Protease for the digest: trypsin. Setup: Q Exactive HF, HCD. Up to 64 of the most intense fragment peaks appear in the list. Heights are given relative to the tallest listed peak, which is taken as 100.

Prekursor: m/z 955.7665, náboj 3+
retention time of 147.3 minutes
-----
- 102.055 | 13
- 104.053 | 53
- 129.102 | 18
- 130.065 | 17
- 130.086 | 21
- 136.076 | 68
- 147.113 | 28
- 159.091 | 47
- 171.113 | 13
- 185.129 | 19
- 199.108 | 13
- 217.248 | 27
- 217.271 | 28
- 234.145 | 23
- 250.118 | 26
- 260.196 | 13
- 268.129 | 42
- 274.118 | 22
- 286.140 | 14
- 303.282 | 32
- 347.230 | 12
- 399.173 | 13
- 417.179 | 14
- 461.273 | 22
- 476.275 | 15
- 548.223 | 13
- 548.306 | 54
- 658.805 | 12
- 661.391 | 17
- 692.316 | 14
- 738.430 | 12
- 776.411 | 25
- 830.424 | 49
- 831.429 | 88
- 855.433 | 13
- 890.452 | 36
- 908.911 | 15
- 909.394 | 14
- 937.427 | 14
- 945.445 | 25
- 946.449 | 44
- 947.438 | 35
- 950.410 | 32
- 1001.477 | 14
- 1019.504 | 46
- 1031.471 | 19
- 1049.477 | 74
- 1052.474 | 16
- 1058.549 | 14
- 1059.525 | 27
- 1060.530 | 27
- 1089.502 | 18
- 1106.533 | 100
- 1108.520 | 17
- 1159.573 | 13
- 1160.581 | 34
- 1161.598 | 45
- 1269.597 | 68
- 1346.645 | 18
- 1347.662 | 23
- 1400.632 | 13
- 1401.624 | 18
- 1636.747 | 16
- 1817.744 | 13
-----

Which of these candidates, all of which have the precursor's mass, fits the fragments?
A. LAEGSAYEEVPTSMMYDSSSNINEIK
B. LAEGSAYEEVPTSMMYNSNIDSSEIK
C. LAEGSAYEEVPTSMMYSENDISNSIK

Choice C (LAEGSAYEEVPTSMMYSENDISNSIK). The counts of b and y ions that match are 10 for A, 11 for B and 17 for C.

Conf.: 99%
Peak labels: 1106.533: y10 | 1049.477: b10 | 136.076: imm Y | 1269.597: y11 | 548.306: y5 | 104.053: imm M | 1019.504: y9 | 268.129: int PTS-H2O | 890.452: y8 | 950.410: b9 | 147.113: y1 | 776.411: y7 | 461.273: y4 | 130.086: y1-NH3 | 185.129: b2 | 1031.471: b10-H2O | 1089.502: y10-NH3 | 129.102: y1-H2O | 1401.624: y12 iso1 | 661.391: y6 | 908.911: y16++ | 286.140: int PTS | 692.316: b7 | 1001.477: y9-H2O | 417.179: int PTSM | 548.223: int PTSMM | 199.108: int PT | 102.055: imm E | 1400.632: y12 | 171.113: int PT-CO | 260.196: y2 | 347.230: y3